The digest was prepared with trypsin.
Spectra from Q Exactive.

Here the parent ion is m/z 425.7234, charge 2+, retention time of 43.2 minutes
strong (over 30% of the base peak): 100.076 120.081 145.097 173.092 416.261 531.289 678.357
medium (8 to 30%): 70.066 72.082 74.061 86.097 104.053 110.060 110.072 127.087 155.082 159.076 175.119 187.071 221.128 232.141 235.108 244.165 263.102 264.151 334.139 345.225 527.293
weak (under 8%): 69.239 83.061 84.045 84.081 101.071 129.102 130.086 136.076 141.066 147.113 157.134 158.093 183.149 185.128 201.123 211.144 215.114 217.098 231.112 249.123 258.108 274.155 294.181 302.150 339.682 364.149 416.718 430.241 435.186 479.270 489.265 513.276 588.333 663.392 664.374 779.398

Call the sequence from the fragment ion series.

With m/z 425.7234 and charge 2+, the precursor has a neutral mass of 849.432 Da.

y series, C-terminal end first, starting from the mass of water plus a proton (19.018):
y1 175.119: +156.101 = R
y2 232.141: +57.022 = G
y3 345.225: +113.084 = L/I
y4 416.261: +71.036 = A
y5 531.289: +115.028 = D
y6 678.357: +147.068 = F
y7 779.398: +101.041 = T
From the end of the y ladder to the whole peptide (MH+): 71.04 = A

The b ions, taken from the N-terminus, build up from a proton (1.007):
b2 173.092: +172.085 = a mass that would fit A + T
b4 435.186: +262.094 = a mass that would fit D + F, or M + M

The match is the peptide ATFDALGR. Its calculated mass is 849.434 Da. Telling L from I takes more than these masses.

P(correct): 99%
Peaks accounted for: 74.061 [T immonium], 86.097 [L/I immonium], 120.081 [F immonium], 145.097 [a(2)+], 155.082 [b(2)-H2O+], 157.134 [AL-CO internal], 158.093 [y(1)-NH3+], 159.076 [DA-CO internal], 173.092 [b(2)+], 175.119 [y(1)+], 185.128 [AL internal], 187.071 [DA internal], 215.114 [y(2)-NH3+], 221.128 [TF-CO internal], 231.112 [TF-H2O internal], 232.141 [y(2)+], 235.108 [FD-CO internal], 249.123 [TF internal], 263.102 [FD internal], 302.150 [b(3)-H2O+], 334.139 [FDA internal], 339.682 [y(6)++], 345.225 [y(3)+], 364.149 [TFD internal], 416.261 [y(4)+], 416.718 [parent-H2O++], 435.186 [b(4)+], 513.276 [y(5)-H2O+], 531.289 [y(5)+], 678.357 [y(6)+], 779.398 [y(7)+]